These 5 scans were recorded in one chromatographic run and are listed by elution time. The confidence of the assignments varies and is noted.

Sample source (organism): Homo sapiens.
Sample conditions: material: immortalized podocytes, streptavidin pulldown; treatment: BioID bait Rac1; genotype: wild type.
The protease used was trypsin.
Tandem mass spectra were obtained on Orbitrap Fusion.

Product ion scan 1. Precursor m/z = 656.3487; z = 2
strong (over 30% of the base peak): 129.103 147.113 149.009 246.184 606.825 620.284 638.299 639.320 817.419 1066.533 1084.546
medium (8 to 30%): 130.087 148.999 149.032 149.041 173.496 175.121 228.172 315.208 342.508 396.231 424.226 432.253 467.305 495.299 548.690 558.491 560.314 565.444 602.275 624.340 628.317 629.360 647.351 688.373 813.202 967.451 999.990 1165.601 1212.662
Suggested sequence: VKD(-18.01)AVEQQGEVK
Confidence in the match: 90%
Peaks accounted for: y1-H2O 129.10, y11^2 606.83, y10 1084.55, y7 817.42, y1 147.11, y2 246.18, b10 1066.53, a5 467.31, y6 688.37, b4 396.23, y4 432.25, precursor-H2O^2 647.35, y1-NH3 130.09, b11 1165.60, b6 624.34, b5 495.30, y5 560.31, b2 228.17

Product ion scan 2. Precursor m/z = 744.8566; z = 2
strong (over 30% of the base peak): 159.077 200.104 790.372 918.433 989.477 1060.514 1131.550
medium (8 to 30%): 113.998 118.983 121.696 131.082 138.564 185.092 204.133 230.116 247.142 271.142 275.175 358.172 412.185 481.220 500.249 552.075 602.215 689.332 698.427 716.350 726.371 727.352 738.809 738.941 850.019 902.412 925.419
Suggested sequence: SAAQAAAQTNS(+27.99)NAAGK
Confidence in the match: 80%
Peaks accounted for: y10 989.48, y11 1060.51, y8 790.37, int(AQ) 200.10, y12 1131.55, b2 159.08, y9 918.43, y3 275.18, b3 230.12, y2 204.13, b6 500.25, int(AAQ) 271.14, b5-NH3 412.19, a2 131.08, y7 689.33, b4 358.17

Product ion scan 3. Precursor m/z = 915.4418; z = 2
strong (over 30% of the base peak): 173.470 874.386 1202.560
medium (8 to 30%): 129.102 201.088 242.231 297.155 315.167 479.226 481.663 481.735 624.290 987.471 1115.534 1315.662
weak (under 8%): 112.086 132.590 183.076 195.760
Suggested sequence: EALNSLSQLSYSTSS(+27.99)SK
Confidence in the match: 10%
Could also be: EALNSLSQLSYSTSSS(+27.99)K - 10%; EALNSLSQLSYS(+27.99)TSSSK - 10%; EALNSLSQLSYSTS(+27.99)SSK - 10%
Same sequence; the site is what is uncertain.
Peaks accounted for (best match): y11 1202.56, y8 874.39, y6 624.29, y9 987.47, y1-H2O 129.10, b2 201.09, y10 1115.53, y12 1315.66, int(LNS) 315.17, b2-H2O 183.08

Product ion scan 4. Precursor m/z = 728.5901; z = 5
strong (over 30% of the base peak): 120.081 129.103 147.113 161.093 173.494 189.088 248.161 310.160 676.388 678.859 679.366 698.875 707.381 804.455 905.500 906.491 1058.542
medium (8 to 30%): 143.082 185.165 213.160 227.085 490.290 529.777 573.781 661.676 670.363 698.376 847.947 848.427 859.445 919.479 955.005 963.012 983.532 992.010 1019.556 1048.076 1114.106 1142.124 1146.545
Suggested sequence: TSSSETEEKKPEKPLILQSLGPK(+226.08)TQSVEITK
Confidence in the match: 40%
Peaks accounted for: y8 905.50, a2 161.09, y6 676.39, y10^2 iso1 679.37, y10^2 678.86, y11^2 707.38, b2 189.09, y1-H2O 129.10, y1 147.11, y7 804.46, y2 248.16, y11-H2O^2 iso1 698.88, y4 490.29, y10-NH3^2 670.36, y15-NH3^2 919.48, b21^2 1142.12, y11-H2O^2 698.38

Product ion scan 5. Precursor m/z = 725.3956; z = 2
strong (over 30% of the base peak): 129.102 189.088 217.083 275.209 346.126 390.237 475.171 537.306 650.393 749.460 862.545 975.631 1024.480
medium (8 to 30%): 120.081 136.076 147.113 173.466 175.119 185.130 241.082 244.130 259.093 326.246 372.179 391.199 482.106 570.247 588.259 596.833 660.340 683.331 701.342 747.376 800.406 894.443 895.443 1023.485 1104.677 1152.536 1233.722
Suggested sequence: SEEELLVIFN(+0.98)KK
Confidence in the match: 99%
Peaks accounted for: y2 275.21, b2 217.08, y7 862.55, a2 189.09, y4 537.31, y6 749.46, y5 650.39, b4 475.17, b3 346.13, y3 390.24, y8 975.63, y1-H2O 129.10, int(EE) 259.09, y1 147.11, b5 588.26, y9 1104.68, Imm-F 120.08, b6 701.34, int(N(+0.98)K) 244.13, int(EEL) 372.18, y10 1233.72, b5-H2O 570.25, int(FN(+0.98)K) 391.20, b6-H2O 683.33, b7 800.41, int(EE-H2O) 241.08, int(LLV) 326.25